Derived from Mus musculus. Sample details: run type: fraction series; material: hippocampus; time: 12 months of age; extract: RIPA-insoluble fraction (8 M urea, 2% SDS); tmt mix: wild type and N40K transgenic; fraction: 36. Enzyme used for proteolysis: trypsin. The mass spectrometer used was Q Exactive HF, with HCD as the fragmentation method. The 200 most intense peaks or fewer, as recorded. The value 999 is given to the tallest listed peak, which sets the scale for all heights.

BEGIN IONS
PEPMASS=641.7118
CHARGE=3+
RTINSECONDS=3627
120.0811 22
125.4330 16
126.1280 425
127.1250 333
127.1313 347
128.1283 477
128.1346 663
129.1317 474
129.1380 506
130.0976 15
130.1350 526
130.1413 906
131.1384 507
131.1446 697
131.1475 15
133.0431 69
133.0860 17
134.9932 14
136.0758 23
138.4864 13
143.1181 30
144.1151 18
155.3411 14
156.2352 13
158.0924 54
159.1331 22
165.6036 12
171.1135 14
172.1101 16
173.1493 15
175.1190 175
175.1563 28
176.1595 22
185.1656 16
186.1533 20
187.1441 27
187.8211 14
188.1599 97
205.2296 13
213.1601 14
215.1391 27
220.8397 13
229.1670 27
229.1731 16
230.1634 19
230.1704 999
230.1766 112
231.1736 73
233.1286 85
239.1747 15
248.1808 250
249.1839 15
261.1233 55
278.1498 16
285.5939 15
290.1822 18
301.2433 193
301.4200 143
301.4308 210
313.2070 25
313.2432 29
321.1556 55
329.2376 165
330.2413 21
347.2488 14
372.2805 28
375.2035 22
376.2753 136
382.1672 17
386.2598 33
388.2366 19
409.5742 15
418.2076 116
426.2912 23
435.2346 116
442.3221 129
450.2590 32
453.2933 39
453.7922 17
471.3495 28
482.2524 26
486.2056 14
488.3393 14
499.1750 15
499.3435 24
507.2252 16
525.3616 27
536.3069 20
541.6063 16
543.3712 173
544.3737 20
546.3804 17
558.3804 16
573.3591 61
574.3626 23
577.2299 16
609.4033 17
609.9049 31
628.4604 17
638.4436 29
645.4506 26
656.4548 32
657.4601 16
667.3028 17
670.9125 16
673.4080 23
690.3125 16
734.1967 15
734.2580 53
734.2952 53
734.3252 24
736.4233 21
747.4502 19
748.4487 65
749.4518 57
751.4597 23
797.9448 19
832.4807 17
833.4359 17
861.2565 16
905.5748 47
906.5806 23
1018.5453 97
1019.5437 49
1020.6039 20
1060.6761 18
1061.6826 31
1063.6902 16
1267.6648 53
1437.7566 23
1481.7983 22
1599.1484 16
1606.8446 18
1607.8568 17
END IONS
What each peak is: 175.12 y(1) | 435.23 y(3) | 905.57 y(5) | 453.29 y(5)^2+ | 1020.60 y(6) | 1267.66 y(8) | 1481.80 y(10) | 797.94 y(11)^2+ | 329.24 b(1) | 442.32 b(2) | 543.37 b(3) | 656.45 b(4) | 1018.55 b(7) | 158.09 y(1)-NH3 | 321.16 y(2)-NH3 | 418.21 y(3)-NH3 | 388.24 y(4)-NH3^2+ | 525.36 b(3)-H2O | 638.44 b(4)-H2O | 301.24 a(1) | 628.46 a(4) | 673.41 internal SDLK(tmt) | 133.04 immonium C(cam) | 136.08 immonium Y | 230.17 whole tag | 126.13 reporter ion | 127.13 reporter ion | 127.13 reporter ion | 128.13 reporter ion | 128.13 reporter ion | 129.13 reporter ion | 129.14 reporter ion | 130.14 reporter ion | 130.14 reporter ion | 131.14 reporter ion | 131.14 reporter ion | 131.15 reporter ion | 231.17 whole tag iso1 | 330.24 b(1) iso1 | 453.79 y(5)^2+ iso1 | 544.37 b(3) iso1 | 657.46 b(4) iso1 | 906.58 y(5) iso1 | 1019.54 b(7) iso1
Suggested sequence: (tmt)-VLTLC(cam)SDLK(tmt)PYR, probability 99%
PTMs: a TMT 6/10/11-plex tag on the N-terminus, carbamidomethylation on C5 and a TMT 6/10/11-plex tag on K9; Theoretical neutral mass: 1922.1065 Da; Error: +3.7 ppm; Bonds covered: 8 of 11; Source protein: CD109 antigen (Cd109, Q8R422); Protein positions: 149-160; Protein's organism: Mus musculus; Neutral mass: 1922.114 Da